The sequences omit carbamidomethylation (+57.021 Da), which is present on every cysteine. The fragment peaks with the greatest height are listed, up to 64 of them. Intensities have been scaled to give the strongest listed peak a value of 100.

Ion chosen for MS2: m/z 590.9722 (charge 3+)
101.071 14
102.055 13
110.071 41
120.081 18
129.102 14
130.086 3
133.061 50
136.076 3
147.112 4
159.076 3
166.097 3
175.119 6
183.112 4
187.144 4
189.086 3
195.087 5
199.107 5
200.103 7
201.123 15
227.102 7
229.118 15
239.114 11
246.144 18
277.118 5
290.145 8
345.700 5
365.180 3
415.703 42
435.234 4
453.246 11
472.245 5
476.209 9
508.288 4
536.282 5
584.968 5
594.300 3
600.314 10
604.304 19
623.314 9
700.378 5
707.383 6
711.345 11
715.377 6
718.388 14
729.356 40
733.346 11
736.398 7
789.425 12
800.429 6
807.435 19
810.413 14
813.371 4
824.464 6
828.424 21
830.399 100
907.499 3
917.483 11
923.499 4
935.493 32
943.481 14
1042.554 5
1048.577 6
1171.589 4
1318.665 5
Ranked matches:
- HTTIFEVLPEKADRD, 99%
PTMs: none | Share of listed intensity explained: 62% | Bonds covered: 10 of 14
Identified fragments: 830.399 (y7), 415.703 (y7(2+)), 110.071 (immonium H), 729.356 (b6), 828.424 (b7), 604.304 (y5), 120.081 (immonium F), 201.123 (internal EV-CO), 229.118 (internal EV), 943.481 (y8), 810.413 (b7-H2O), 102.055 (immonium E), 733.346 (y6), 711.345 (b6-H2O), 239.114 (b2), 453.246 (b4), 600.314 (b5), 476.209 (y4), 290.145 (y2), 227.102 (internal PE), 800.429 (a7), 1318.665 (y11), 277.118 (internal FE), 199.107 (internal PE-CO), 584.968 (p-H2O(3+)), 472.245 (y8(2+)), 1042.554 (y9), 813.371 (y7-NH3), 435.234 (b4-H2O), 923.499 (b8-H2O), 1171.589 (y10), 365.180 (b6(2+))

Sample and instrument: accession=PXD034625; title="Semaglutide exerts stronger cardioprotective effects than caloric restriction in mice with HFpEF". Organism(s): Mus musculus. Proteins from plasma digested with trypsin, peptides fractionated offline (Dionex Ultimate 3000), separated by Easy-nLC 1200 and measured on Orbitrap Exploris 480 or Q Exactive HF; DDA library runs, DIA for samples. Conditions of this sample: material: blood plasma. The sample was digested using trypsin. Dissociation method: HCD.